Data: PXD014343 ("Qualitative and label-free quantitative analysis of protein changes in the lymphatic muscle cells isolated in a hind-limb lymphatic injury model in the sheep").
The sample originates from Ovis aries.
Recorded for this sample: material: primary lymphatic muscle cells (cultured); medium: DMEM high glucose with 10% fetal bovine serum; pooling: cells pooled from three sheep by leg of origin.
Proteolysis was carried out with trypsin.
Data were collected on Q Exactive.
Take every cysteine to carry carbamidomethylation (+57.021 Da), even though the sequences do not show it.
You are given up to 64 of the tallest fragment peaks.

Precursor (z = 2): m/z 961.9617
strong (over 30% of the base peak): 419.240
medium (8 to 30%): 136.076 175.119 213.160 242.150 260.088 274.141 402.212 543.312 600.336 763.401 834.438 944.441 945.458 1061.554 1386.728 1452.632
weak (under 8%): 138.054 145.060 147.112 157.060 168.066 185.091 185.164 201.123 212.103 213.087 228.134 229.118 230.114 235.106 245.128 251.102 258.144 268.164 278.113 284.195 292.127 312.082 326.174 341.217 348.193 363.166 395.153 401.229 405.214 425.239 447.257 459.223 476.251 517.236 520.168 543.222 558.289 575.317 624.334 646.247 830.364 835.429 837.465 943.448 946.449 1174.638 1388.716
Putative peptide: SGDYNPDLVQAYGPGLEK 99%
Monoisotopic mass: 1921.9058 Da
Matched intensity: 39%
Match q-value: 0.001
Cleavage: one end was not made by the enzyme
Order not fixed by the main ion series: S1-G2, Y4-N5, P6-D7, V9-Q10, P14-E17
Peak annotations: 136.08 -> immonium Y; 145.06 -> b2+; 147.11 -> y1+; 212.10 -> internal GPG; 258.14 -> y2-H2O+; 260.09 -> b3+; 268.16 -> internal PGL; 292.13 -> internal AYG; 341.22 -> internal LVQ; 363.17 -> internal QAY; 425.24 -> internal PDLV; 520.17 -> b5-NH3+; 543.31 -> y5+; 600.34 -> y6+; 624.33 -> internal PDLVQA; 763.40 -> y7+; 834.44 -> y8+; 945.46 -> y9-NH3+; 1061.55 -> y10+; 1174.64 -> y11+; 1386.73 -> y13+